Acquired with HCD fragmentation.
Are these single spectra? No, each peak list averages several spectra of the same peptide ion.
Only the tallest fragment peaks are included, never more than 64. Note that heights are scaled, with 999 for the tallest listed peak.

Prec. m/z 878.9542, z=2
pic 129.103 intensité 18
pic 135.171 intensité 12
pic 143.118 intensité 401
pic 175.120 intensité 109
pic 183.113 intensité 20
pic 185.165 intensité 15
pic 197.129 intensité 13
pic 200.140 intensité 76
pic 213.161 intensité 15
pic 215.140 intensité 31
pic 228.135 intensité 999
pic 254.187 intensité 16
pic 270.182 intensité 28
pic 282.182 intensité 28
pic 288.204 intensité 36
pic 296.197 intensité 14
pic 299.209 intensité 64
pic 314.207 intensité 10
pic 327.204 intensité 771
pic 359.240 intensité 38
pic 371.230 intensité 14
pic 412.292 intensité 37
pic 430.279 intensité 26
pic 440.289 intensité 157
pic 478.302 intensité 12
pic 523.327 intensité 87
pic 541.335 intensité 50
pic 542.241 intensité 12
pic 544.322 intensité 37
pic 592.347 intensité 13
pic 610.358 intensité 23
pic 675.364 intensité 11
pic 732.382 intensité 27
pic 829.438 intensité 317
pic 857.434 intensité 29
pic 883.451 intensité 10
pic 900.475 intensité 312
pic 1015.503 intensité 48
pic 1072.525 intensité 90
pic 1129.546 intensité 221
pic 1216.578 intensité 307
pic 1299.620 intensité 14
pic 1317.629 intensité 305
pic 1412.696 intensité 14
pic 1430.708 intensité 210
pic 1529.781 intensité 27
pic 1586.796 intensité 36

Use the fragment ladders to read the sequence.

Precursor at m/z 878.9542 and 2+, hence neutral mass 1755.894 Da.

Starting from water plus a proton (19.018), the y series reads from the C-terminus:
y1 175.120: +156.102 = R
y2 288.204: +113.084 = L/I
y3 359.240: +71.036 = A
y4 430.279: +71.039 = A
y5 544.322: +114.043 = N
y6 675.364: +131.042 = M
y7 732.382: +57.018 = G
y8 829.438: +97.056 = P
y9 900.475: +71.037 = A
y10 1015.503: +115.028 = D
y11 1072.525: +57.022 = G
y12 1129.546: +57.021 = G
y13 1216.578: +87.032 = S
y14 1317.629: +101.051 = T
y15 1430.708: +113.079 = L/I
y16 1529.781: +99.073 = V
y17 1586.796: +57.015 = G
Spacing between the final y ion and MH+: 170.11 = maybe A + V, or G + L/I; order not shown

b-ion ladder, read starting at the N-terminus, from a single proton (1.007):
b2 228.135: +227.128 = maybe A + R, or L/I + N, or Q + V; order not shown
b3 327.204: +99.069 = V
b4 440.289: +113.085 = L/I
b5 541.335: +101.046 = T
b 857.434: +316.099 = a stretch that the mass alone does not identify

Result: [170.11]GVLTSGGDAPGMNAALR, incomplete where a mass is shown. Read L as L or I.

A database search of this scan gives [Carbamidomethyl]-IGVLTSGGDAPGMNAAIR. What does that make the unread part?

- [Carbamidomethyl]-I: calculated 170.106, observed 170.11
Whole peptide: calculated 1755.894 Da, measured 1755.894.

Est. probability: 99%
Explained peaks: b2 228.14, b3 327.20, a1 143.12, y8 829.44, y9 900.48, y13 1216.58, y14 1317.63, y12 1129.55, y15 1430.71, b4 440.29, y1 175.12, y11 1072.53, b5-H2O 523.33, a2 200.14, a3 299.21, b5 541.34, y10 1015.50, y3 359.24, y5 544.32, a4 412.29, y17 1586.80, y2 288.20, internal LT 215.14, b9 857.43, internal GVL 270.18, y7 732.38, y16 1529.78, y4 430.28, b6-H2O 610.36, internal VL-CO 185.17, internal VL 213.16, internal VLT-H2O 296.20, y15-H2O 1412.70, y14-H2O 1299.62, internal GVLT 371.23, internal LT-H2O 197.13, internal PGMNAA 542.24, y6 675.36, internal VLT 314.21, y9-NH3 883.45